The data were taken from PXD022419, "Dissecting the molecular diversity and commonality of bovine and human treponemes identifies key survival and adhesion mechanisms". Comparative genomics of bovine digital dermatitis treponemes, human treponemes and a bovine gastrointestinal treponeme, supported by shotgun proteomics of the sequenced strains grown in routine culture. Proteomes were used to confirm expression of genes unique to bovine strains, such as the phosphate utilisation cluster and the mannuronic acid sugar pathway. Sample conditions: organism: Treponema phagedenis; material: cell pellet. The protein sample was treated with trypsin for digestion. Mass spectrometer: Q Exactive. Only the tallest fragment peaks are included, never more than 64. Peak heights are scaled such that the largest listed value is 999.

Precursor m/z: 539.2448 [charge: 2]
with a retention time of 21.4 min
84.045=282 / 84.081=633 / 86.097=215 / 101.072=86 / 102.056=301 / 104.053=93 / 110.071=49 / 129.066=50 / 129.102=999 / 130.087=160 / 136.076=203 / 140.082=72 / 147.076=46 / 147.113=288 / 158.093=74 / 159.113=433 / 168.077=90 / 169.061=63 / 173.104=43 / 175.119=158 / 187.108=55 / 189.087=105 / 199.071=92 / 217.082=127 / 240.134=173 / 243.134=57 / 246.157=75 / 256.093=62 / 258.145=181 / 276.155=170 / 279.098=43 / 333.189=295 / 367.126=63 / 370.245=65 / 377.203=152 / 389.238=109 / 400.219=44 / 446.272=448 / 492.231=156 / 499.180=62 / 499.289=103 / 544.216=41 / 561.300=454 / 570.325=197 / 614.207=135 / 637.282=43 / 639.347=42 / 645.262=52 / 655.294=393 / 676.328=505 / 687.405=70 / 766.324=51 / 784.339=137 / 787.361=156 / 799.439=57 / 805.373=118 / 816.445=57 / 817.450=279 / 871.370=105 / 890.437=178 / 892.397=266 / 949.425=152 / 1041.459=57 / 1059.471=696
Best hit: QGSEDDLSAR (99%)
Mods: none | Formula: C41H68N14O20 | Share of listed intensity explained: 36% | Bond coverage: 9 of 9 | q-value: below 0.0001 | Protein: Protein translocase subunit SecD (secD, A0A0B7H0V4) | Order taken from the database: none
Identified fragments: 676.328 y6 | 561.300 y5 | 446.272 y4 | 102.056 imm(E) | 333.189 y3 | 84.045 imm(E-H2O) | 892.397 y8 | 86.097 imm(L/I) | 175.119 y1 | 787.361 y7-H2O | 949.425 y9 | 614.207 b6-H2O | 805.373 y7 | 168.077 b2-H2O | 101.072 a1 | 246.157 y2 | 158.093 a2 | 169.061 b2-NH3 | 499.180 b5-H2O | 256.093 b3-NH3
Probable co-eluting peptide: KQIEASSSEYDTEK [z=3] - 147.113 y1 | 276.155 y2 | 370.245 b3 | 377.203 y3 | 492.231 y4 | 499.289 b4 | 570.325 b5 | 655.294 y5 | 784.339 y6 | 871.370 y7